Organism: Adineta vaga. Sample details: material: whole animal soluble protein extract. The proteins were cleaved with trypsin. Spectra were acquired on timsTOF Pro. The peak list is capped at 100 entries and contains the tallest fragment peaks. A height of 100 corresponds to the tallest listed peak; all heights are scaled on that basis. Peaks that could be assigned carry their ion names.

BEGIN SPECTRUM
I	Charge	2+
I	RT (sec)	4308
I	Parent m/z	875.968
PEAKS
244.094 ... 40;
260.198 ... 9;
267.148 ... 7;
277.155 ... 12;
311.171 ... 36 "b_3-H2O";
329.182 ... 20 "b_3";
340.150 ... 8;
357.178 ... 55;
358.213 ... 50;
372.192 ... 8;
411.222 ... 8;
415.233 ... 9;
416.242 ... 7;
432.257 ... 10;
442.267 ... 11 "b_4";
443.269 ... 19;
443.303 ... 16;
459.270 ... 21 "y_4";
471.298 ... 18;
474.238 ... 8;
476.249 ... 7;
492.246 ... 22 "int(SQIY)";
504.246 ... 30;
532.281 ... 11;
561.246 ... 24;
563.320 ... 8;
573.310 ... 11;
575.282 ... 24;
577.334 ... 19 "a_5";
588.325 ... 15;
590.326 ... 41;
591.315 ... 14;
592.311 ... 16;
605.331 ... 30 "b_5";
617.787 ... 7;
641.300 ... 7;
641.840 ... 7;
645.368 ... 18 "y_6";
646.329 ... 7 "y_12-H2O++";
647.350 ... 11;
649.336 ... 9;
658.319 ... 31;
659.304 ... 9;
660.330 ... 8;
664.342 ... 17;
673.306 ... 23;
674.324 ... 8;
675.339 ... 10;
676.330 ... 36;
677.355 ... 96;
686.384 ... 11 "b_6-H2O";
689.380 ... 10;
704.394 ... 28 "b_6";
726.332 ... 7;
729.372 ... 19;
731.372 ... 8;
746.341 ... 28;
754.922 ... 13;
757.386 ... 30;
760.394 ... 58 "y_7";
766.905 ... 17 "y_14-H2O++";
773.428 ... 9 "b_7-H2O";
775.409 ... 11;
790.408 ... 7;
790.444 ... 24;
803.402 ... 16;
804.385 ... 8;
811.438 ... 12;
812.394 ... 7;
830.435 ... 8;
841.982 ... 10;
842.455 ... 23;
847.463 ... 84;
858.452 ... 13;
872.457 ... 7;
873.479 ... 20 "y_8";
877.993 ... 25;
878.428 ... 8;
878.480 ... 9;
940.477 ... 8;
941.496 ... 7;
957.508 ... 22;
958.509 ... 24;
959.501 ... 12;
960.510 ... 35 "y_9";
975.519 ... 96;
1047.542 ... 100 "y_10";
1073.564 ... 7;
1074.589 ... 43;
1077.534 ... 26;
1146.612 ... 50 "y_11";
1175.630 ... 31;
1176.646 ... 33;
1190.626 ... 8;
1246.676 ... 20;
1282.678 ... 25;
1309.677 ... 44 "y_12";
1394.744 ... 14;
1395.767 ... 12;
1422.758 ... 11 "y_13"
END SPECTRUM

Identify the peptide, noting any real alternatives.
ISQIYVSSLDSVINGR, 0.99
Probably co-isolated: DQLFATVQGISGTGSLR (2+), giving b_2 244.094, b_3 357.178, y_4 432.257, b_4 504.246, b_5 575.282, y_6 590.326, b_6 676.330, y_7 677.355, y_8 790.444, y_9 847.463, y_10 975.519, b_10 1073.564, y_11 1074.589, y_13 1246.676